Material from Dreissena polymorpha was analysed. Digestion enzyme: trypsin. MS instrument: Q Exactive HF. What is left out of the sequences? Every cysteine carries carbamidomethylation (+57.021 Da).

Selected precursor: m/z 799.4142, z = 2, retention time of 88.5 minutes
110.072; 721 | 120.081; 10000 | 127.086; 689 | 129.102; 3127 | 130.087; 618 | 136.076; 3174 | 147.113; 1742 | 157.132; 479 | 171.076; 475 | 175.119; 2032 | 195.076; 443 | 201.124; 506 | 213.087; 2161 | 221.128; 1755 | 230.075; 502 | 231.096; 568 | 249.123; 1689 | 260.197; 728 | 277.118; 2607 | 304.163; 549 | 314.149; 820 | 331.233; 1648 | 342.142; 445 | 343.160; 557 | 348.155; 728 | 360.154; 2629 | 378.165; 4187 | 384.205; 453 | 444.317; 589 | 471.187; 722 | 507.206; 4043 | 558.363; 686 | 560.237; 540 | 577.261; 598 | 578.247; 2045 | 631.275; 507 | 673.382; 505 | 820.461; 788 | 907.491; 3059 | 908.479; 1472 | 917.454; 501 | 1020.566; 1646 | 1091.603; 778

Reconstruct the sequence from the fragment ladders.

Precursor (2+) at m/z 799.4142: neutral mass 1596.814 Da.

y ladder from the C-terminus, baseline water + proton = 19.018:
y1 147.113: +128.095 = K
y2 260.197: +113.084 = L/I
y3 331.233: +71.036 = A
y4 444.317: +113.084 = L/I
y5 558.363: +114.046 = N
y6 673.382: +115.019 = D
y7 820.461: +147.079 = F
y8 907.491: +87.030 = S
y9 1020.566: +113.075 = L/I
y10 1091.603: +71.037 = A
Delta mass, final y ion to intact peptide (MH+): 506.22 = a stretch that the mass alone does not identify

b series, read from the N-terminus, beginning at a proton (1.007):
b2 231.096: +230.089 = a gap that could be E + T
b3 378.165: +147.069 = F
b4 507.206: +129.041 = E
b5 578.247: +71.041 = A

From these steps alone: <230.089>FEALSFDNLALK. Read L as L or I.

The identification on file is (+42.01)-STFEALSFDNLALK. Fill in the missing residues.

230.089: (+42.01)-ST, 230.090 by calculation
The peptide's calculated mass is 1596.804 Da.

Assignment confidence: probable, 90%
Interpreted peaks:
120.081 → imm. F
129.102 → y1-H2O
130.087 → y1-NH3
147.113 → y1
201.124 → int. LS
213.087 → b2-H2O
221.128 → int. TF-CO
230.075 → int. DN
231.096 → b2
249.123 → int. TF
260.197 → y2
277.118 → int. FE
331.233 → y3
343.160 → int. DNL
348.155 → int. FEA
360.154 → b3-H2O
378.165 → b3
444.317 → y4
507.206 → b4
558.363 → y5
560.237 → b5-H2O
578.247 → b5
673.382 → y6
820.461 → y7
907.491 → y8
1020.566 → y9
1091.603 → y10